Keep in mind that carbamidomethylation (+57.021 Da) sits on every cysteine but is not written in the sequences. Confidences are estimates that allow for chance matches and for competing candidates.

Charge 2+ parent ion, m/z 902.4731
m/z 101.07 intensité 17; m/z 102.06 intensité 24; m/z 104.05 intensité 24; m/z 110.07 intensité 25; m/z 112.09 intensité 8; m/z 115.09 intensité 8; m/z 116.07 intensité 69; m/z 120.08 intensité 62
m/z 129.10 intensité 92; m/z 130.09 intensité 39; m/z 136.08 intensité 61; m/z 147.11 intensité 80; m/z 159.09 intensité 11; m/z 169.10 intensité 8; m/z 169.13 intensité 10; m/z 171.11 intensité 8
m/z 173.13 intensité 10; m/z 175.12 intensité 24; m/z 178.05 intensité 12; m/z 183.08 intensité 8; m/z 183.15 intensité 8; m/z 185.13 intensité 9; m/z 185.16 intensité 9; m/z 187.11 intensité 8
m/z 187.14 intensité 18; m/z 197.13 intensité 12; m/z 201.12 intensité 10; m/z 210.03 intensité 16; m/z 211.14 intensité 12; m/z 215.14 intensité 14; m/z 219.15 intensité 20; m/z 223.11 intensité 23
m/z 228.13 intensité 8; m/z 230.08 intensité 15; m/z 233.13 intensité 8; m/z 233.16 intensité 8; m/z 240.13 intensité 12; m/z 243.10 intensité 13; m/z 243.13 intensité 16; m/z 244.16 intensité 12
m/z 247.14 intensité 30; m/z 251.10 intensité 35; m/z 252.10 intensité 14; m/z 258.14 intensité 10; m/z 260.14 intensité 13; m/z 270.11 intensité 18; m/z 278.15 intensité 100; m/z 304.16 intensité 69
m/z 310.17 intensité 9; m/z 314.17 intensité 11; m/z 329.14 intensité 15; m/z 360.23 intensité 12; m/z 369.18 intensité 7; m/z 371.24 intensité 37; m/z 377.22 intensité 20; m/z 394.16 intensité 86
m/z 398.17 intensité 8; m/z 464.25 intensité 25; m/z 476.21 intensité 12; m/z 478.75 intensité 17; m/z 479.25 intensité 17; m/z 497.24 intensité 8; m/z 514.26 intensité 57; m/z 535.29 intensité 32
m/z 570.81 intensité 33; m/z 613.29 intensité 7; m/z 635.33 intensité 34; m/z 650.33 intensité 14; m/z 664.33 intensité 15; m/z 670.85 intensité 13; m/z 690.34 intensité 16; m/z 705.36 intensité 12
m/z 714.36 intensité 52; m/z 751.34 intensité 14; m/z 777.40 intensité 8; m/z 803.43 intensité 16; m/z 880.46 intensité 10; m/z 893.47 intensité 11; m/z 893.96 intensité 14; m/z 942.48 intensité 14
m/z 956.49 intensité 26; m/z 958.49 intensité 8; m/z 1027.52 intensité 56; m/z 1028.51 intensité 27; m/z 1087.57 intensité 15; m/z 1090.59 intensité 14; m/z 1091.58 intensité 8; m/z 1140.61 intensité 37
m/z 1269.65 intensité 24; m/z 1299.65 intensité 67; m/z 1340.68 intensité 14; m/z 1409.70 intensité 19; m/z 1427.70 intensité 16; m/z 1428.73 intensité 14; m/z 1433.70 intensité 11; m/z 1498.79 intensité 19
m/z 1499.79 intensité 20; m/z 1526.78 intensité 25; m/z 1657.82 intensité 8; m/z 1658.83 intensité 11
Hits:
#1 TIRPMDIEAIEASVMK 0.99
Molecular formula: C77H134N20O25S2 | Calculated mass: 1802.9270 Da | Explained intensity: 52% | Cleavages seen: 11 of 15 | Species: Mus musculus | Neutral mass: 1802.932 Da
Peak identities:
147.11: y1
278.15: y2
377.22: y3
464.25: y4
535.29: y5
664.33: y6
1433.70: y13
215.14: b2
371.24: b3
714.36: b6
956.49: b8
478.75: b8^2
1027.52: b9
514.26: b9^2
1140.61: b10
570.81: b10^2
1269.65: b11
635.33: b11^2
1340.68: b12
670.85: b12^2
1427.70: b13
1526.78: b14
1657.82: b15
129.10: y1-18
130.09: y1-17
260.14: y2-18
197.13: b2-18
1409.70: b13-18
705.36: b13-18^2
187.14: a2
1498.79: a14
893.96: prec-17^2
169.10: int. SV-18
185.13: int. AI
187.11: int. SV
240.13: int. ASV-18
243.13: int. IE
258.14: int. ASV
314.17: int. IEA
102.06: Imm-E
104.05: Imm-M
112.09: Imm-R-17
479.25: b8^2 M+1
1499.79: a14 M+1
1658.83: b15 M+1

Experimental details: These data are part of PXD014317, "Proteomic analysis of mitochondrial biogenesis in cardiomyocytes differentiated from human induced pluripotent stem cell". The study covers Homo sapiens and Mus musculus. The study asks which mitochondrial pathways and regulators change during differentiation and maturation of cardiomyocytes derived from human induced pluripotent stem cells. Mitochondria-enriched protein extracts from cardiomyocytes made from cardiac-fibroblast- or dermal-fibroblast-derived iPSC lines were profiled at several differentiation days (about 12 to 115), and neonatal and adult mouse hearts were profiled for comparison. Experimental condition: material: heart; time: adult (90 days); extract: mitochondria-enriched protein extract. Protease for the digest: trypsin. The data come from Q Exactive.